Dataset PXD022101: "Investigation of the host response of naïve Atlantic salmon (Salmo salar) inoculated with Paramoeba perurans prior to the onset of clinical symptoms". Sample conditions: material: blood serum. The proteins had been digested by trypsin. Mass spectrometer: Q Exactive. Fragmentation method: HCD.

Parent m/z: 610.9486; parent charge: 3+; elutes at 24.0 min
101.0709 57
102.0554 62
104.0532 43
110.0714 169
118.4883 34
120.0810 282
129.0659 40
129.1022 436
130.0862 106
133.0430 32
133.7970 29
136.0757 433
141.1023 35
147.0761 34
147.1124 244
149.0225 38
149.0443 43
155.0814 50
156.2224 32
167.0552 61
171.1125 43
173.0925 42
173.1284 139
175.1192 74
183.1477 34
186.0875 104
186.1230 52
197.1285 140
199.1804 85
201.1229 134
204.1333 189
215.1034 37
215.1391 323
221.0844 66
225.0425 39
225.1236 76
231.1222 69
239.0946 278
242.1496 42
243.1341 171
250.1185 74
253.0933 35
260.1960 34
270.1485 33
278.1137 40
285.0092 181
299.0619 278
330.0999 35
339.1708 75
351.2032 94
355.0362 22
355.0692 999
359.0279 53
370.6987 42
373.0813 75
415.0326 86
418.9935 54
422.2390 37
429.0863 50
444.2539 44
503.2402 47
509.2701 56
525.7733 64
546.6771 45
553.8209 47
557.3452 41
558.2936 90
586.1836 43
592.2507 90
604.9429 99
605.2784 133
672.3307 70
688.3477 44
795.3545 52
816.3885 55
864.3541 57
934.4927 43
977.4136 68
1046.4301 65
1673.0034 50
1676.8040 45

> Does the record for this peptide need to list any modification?
None.

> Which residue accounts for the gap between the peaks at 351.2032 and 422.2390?
Difference 71.0358, in line with alanine (A) (residue mass 71.0371).

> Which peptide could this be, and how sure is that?
* ELNYKHDDGSYSAFGK, 0.99

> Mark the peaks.
147.1124 is y1; 204.1333 is y2; 351.2032 is y3; 422.2390 is y4; 509.2701 is y5; 672.3307 is y6; 816.3885 is y8; 1046.4301 is y10; 592.2507 is y11 2+; 243.1341 is b2; 129.1022 is y1-H2O; 130.0862 is y1-NH3; 186.1230 is y2-H2O; 225.1236 is b2-H2O; 339.1708 is b3-H2O; 102.0554 is a1; 215.1391 is a2; 604.9429 is precursor-H2O 3+; 605.2784 is precursor-NH3 3+; 110.0714 is Imm-H; 120.0810 is Imm-F; 136.0757 is Imm-Y

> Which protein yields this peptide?
Alpha-2-macroglobulin isoform X1 (LOC106612540, A0ABM3FAX4), residues 1054 to 1069; the same sequence is also encoded elsewhere (other genes: 1).

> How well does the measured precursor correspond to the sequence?
Theoretical m/z = 610.9480, thus error = +1.1 ppm.

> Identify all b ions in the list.
b2.

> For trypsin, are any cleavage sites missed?
Total missed: 1 (after K5).